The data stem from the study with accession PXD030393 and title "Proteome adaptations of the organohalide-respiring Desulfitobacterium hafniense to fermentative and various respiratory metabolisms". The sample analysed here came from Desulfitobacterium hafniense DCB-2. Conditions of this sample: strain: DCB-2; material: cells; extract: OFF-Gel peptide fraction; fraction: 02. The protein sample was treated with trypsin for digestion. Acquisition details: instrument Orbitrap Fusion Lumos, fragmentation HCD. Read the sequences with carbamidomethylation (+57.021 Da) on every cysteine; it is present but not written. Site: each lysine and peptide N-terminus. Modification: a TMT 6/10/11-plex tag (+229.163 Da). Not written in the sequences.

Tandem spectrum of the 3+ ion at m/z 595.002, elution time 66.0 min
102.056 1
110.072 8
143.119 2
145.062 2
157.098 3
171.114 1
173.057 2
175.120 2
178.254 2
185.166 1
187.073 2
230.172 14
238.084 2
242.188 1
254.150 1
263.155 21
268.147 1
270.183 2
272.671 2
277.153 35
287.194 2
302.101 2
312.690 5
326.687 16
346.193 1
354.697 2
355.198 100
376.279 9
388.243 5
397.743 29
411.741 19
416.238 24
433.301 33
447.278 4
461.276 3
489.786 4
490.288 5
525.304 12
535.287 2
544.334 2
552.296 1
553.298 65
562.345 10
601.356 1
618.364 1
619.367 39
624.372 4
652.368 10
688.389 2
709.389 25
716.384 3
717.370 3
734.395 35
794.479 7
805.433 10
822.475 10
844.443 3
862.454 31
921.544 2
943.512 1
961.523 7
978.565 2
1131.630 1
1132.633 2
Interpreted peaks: 376.279 (y1 +K), 433.301 (y2 +G), 562.345 (y3 +E), 619.367 (y4 +G), 734.395 (y5 +N(deam)), 805.433 (y6 +A), 862.454 (y7 +G), 961.523 (y8 +V), 1131.630 (y10 +GL), 287.194 (b1 +G), 416.238 (b2 +E), 553.298 (b3 +H), 277.153 (b3(2+)), 652.368 (b4 +V), 326.687 (b4(2+)), 709.389 (b5 +G), 355.198 (b5(2+)), 822.475 (b6 +L), 411.741 (b6(2+)), 921.544 (b7 +V), 461.276 (b7(2+)), 978.565 (b8 +G), 489.786 (b8(2+)), 525.304 (b9(2+) +A), 544.334 (y3-H2O), 272.671 (y3-H2O(2+)), 601.356 (y4-H2O), 716.384 (y5-H2O), 717.370 (y5-NH3), 844.443 (y7-H2O), 943.512 (y8-H2O), 535.287 (b3-H2O), 268.147 (b3-H2O(2+)), 346.193 (b5-H2O(2+)), 388.243 (a2), 624.372 (a4), 794.479 (a6), 143.119 (int. GL-CO), 145.062 (int. N(deam)G-CO), 157.098 (int. VG), 171.114 (int. GL), 173.057 (int. N(deam)G), 187.073 (int. AN(deam)), 270.183 (int. VGL), 302.101 (int. N(deam)GE), 102.056 (immonium E), 110.072 (immonium H), 230.172 (cleaved tag), 490.288 (b8(2+)+i), 1132.633 (y10+i)
Shortlist: {"GEHVGLVGAN(deam)GEGK": 0.99}
Chemical formula: C71[13C]8H129N19[15N]2O25 | Intensity explained: 88% | Bond coverage: 13 of 13 | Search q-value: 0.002 | Source protein: ABC transporter related (Dhaf_3134, B8G096) | Taxon: Desulfitobacterium hafniense | Measured neutral mass: 1781.984 Da